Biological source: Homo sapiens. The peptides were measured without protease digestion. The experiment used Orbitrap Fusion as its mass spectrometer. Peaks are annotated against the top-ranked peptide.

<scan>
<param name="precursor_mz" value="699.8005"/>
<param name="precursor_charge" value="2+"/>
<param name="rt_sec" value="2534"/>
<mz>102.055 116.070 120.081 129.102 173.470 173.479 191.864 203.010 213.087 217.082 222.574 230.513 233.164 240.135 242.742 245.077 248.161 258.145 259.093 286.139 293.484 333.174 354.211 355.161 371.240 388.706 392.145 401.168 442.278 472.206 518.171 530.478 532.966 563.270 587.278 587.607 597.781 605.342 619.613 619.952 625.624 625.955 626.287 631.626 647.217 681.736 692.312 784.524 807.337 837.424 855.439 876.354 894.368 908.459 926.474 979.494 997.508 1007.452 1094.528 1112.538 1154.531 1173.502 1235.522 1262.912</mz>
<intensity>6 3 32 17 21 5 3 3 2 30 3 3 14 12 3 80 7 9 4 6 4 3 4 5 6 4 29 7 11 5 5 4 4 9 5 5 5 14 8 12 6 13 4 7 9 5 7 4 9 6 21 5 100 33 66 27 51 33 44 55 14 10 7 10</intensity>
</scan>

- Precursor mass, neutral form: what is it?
  1397.586 Da, from (m/z − 1.00728) × 2.

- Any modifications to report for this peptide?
  No, none.

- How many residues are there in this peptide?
  It has 12 residues.

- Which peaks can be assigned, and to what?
  102.06 [y1-H2O], 120.08 [imm. F], 217.08 [a2], 245.08 [b2], 248.16 [y2], 392.15 [b3], 563.27 [y5], 692.31 [y6], 807.34 [y7], 876.35 [y8-H2O], 894.37 [y8], 1007.45 [y9], 1154.53 [y10]

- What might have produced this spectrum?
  {"DEFISDEADEKT": "secure"}